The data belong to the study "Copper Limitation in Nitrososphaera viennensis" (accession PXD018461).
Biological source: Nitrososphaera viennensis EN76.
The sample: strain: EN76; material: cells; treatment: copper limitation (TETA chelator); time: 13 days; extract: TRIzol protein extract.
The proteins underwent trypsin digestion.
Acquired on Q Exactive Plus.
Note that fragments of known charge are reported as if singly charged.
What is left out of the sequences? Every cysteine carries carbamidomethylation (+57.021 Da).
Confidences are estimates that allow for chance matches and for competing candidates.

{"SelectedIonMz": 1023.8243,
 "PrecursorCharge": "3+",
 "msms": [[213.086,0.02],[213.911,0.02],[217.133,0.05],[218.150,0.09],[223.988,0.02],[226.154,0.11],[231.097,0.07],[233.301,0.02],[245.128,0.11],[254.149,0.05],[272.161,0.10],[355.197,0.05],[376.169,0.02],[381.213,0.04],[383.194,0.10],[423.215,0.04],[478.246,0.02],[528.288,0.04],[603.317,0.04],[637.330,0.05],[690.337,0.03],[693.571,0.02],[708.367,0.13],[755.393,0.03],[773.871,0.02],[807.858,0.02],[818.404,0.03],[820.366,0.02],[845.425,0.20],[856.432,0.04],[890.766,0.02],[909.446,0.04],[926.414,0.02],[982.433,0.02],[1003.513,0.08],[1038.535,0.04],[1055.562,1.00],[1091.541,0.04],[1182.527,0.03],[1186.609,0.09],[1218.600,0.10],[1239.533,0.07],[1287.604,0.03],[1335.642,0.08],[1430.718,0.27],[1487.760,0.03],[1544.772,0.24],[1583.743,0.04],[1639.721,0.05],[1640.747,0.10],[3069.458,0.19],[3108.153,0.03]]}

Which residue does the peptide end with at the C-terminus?
Lysine, symbol K.

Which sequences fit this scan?
GITEPKETFSQCFGGPFMPLHAQQYAK (prob. 99%)

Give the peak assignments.
internal TE-H2O (213.086), internal PF-CO (217.133), y2 (218.150), internal PK (226.154), internal TE (231.097), internal PF (245.128), b3-H2O (254.149), b3 (272.161), internal EPK (355.197), internal PFM (376.169), y3 (381.213), b4-H2O (383.194), y7(2+) (423.215), y9(2+) (528.288), internal PKETF (603.317), y5 (637.330), y6 (708.367), b7 (755.393), b15(2+) (820.366), y7 (845.425), b8 (856.432), b9 (1003.513), y9-NH3 (1038.535), y9 (1055.562), y10 (1186.609), b11 (1218.600), y12 (1430.718), y13 (1487.760), y14 (1544.772), b15 (1639.721), p (3069.458)